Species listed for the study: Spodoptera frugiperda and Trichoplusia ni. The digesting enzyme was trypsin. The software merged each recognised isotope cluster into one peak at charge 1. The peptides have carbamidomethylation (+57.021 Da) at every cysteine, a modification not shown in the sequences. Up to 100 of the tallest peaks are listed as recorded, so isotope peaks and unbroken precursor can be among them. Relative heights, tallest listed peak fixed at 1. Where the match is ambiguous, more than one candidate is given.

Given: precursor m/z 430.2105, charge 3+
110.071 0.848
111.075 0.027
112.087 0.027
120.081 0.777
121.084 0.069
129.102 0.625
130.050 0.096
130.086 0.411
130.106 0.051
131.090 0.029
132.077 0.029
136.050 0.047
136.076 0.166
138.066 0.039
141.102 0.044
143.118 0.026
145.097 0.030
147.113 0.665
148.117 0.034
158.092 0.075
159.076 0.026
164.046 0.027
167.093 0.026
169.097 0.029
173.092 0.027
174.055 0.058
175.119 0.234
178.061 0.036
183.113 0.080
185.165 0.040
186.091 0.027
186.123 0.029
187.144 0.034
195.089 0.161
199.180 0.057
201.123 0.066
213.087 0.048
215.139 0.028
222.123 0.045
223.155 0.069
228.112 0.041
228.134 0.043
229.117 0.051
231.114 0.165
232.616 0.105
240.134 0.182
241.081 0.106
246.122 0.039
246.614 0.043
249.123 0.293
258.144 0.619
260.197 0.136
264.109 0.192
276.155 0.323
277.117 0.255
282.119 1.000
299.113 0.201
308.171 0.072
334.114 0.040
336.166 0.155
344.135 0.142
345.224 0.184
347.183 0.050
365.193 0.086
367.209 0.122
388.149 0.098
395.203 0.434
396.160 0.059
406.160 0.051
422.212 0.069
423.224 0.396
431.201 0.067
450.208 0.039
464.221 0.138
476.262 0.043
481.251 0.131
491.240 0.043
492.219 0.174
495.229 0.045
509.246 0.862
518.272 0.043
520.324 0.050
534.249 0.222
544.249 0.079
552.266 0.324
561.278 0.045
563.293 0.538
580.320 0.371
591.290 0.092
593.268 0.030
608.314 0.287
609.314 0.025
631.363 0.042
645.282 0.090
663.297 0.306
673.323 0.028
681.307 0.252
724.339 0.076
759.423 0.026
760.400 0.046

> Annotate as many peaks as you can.
147.113: y1, 276.155: y2, 423.224: y3, 552.266: y4, 681.307: y5, 282.119: b3, 395.203: b4, 509.246: b5, 608.314: b6, 129.102: y1-H2O, 130.086: y1-NH3, 258.144: y2-H2O, 663.297: y5-H2O, 264.109: b3-H2O, 491.240: b5-H2O, 492.219: b5-NH3, 246.122: b5-H2O++, 246.614: b5-NH3++, 591.290: b6-NH3, 367.209: a4, 481.251: a5, 580.320: a6, 167.093: int. GH-CO, 195.089: int. GH, 201.123: int. VE-CO, 228.134: int. IN, 229.117: int. VE, 249.123: int. EF-CO, 277.117: int. EF, 308.171: int. GHI, 365.193: int. HIN, 388.149: int. EEF-H2O, 406.160: int. EEF, 422.212: int. GHIN, 110.071: imm H, 120.081: imm F, 111.075: imm H isotope, 121.084: imm F isotope, 130.106: y1-H2O isotope, 131.090: y1-NH3 isotope, 148.117: y1 isotope, 609.314: b6 isotope

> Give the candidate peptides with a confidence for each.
{"SGHINVEEFEK": 0.99}

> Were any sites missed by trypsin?
Missed cleavages: none.

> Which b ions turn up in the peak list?
b3, b4, b5 and b6.